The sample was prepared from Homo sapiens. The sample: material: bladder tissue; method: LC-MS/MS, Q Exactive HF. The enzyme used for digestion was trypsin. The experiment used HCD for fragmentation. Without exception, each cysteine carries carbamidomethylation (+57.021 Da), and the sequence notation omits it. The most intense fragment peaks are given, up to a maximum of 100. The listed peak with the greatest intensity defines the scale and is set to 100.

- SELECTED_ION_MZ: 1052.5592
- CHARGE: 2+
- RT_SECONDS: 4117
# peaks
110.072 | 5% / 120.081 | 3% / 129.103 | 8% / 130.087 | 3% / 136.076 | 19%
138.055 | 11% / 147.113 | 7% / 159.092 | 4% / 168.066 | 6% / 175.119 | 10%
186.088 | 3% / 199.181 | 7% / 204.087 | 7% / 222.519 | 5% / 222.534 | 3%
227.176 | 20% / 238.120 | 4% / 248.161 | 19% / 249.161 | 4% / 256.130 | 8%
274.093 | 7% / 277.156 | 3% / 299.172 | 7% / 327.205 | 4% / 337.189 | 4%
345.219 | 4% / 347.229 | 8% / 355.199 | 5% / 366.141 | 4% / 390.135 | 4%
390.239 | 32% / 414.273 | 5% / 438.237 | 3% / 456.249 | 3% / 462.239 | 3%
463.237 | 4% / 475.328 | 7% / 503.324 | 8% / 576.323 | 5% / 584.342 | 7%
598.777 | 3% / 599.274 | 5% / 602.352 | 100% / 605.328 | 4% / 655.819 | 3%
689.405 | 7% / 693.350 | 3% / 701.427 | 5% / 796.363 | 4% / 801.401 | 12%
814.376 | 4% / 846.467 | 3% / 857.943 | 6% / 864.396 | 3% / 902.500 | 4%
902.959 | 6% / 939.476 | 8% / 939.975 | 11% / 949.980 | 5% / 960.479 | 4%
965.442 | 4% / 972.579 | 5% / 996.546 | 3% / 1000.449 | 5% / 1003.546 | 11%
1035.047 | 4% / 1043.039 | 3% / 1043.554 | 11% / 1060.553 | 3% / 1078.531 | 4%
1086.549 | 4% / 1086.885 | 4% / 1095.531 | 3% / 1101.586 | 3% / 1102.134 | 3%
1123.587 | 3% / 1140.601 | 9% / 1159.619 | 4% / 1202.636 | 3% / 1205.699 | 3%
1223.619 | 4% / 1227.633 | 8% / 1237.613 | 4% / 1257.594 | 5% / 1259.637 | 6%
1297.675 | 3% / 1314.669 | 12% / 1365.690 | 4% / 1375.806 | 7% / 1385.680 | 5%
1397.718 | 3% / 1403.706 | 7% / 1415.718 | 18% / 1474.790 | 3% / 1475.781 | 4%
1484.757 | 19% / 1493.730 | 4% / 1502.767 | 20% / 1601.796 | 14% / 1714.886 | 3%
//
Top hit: LLYLWTSSHTNSVPGTVTK
ID confidence: secure
Alternatives: -
Modified residues: none | Molecular formula: C96H150N24O29 | Precursor error: +1.8 ppm | Protein match: Phosphatidylinositol 4-phosphate 3-kinase C2 domain-containing subunit alpha (PIK3C2A, O00443) | Protein positions: 808-826 | Neutral mass: 2103.104 Da | Stretches of unproven order: N11-S12, P14-T16
Fragment annotation: 110.072 -> imm. H, 129.103 -> y1-H2O, 130.087 -> y1-NH3, 136.076 -> imm. Y, 147.113 -> y1, 159.092 -> imm. W, 199.181 -> a2, 227.176 -> b2, 238.120 -> internal PGT-H2O, 248.161 -> y2, 249.161 -> internal LY-CO, 256.130 -> internal PGT, 277.156 -> internal LY, 347.229 -> y3, 355.199 -> internal VPGT, 390.239 -> b3, 456.249 -> internal PGTVT, 463.237 -> internal YLW, 475.328 -> a4, 503.324 -> b4, 576.323 -> internal LYLW, 584.342 -> y6-H2O, 602.352 -> y6, 689.405 -> b5, 693.350 -> b12-H2O(2+), 701.427 -> y7, 801.401 -> y15(2+), 857.943 -> y16(2+), 902.500 -> y9, 939.476 -> y17(2+), 939.975 -> y17(2+)+i, 1003.546 -> y10, 1043.554 -> parent-H2O(2+), 1101.586 -> b9, 1123.587 -> y11-NH3, 1140.601 -> y11, 1227.633 -> y12, 1314.669 -> y13, 1385.680 -> b12-H2O, 1397.718 -> y14-H2O, 1403.706 -> b12, 1415.718 -> y14, 1484.757 -> b13-H2O, 1502.767 -> b13, 1601.796 -> y15, 1714.886 -> y16